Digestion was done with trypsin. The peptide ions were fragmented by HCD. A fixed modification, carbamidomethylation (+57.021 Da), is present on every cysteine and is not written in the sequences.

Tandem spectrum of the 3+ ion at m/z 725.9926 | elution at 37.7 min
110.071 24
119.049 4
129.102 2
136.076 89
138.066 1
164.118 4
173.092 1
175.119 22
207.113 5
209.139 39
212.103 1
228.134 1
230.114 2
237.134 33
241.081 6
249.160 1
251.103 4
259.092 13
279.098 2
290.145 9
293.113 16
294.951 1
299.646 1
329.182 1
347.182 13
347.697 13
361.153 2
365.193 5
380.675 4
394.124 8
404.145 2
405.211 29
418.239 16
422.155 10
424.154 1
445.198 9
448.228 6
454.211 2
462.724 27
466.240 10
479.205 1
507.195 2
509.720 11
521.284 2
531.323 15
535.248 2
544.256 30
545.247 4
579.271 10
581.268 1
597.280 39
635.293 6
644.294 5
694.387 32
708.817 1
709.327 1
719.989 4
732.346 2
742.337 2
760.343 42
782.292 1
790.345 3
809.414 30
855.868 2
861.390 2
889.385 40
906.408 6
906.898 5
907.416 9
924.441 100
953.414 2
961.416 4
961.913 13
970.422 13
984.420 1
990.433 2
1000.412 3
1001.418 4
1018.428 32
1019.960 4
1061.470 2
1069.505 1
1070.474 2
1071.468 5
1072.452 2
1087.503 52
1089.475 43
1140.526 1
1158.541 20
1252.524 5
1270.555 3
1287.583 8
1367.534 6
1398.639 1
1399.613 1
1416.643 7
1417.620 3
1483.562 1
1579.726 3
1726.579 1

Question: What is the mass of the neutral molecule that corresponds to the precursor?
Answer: 2174.956 Da, from (m/z − 1.00728) × 3.

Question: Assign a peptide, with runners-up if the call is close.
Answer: HVQTMYEEAYN[Deamidated]DYLKDR
Confidence in the match: 99%

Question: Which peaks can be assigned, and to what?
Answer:
y7	924.441
imm(Y)	136.076
y8	1087.503
b9	1089.475
b6	760.343
b7	889.385
b5	597.280
a2	209.139
b2	237.134
y5	694.387
b8	1018.428
y6	809.414
y8++	544.256
y6++	405.211
y7++	462.724
imm(H)	110.071
y1	175.119
y9	1158.541
y3	418.239
int YE	293.113
y4	531.323
int EE	259.092
y5++	347.697
b3-H2O	347.182
y15++	970.422
y15-NH3++	961.913
b8++	509.720
int YEE	422.155
b5-H2O	579.271
b4	466.240
y7-NH3	907.416
y2	290.145
b7++	445.198
y10	1287.583
int YN[Deamidated]D	394.124
int EE-H2O	241.081
b4-H2O	448.228
y10-H2O++	635.293
b3	365.193
y10++	644.294
b10	1252.524
b6++	380.675
y15-H2O++	961.416
precursor-H2O+++	719.989
int YN[Deamidated]-CO	251.103
b8-H2O isotope	1001.418
y16++	1019.960
y12++	790.345
b8-H2O	1000.412
y10-NH3	1270.555
b6-H2O	742.337
a7	861.390
int YN[Deamidated]	279.098
y13++	855.868
a8	990.433
int YEE-H2O	404.145
a6	732.346
int QT	230.114
int QTM	361.153
y8-H2O++	535.248
a9	1061.470
y8-NH3	1070.474
y7-NH3++	454.211
y11++	708.817
int QT-H2O	212.103
int VQT	329.182
int VQ	228.134
int MYE	424.154
y9-H2O	1140.526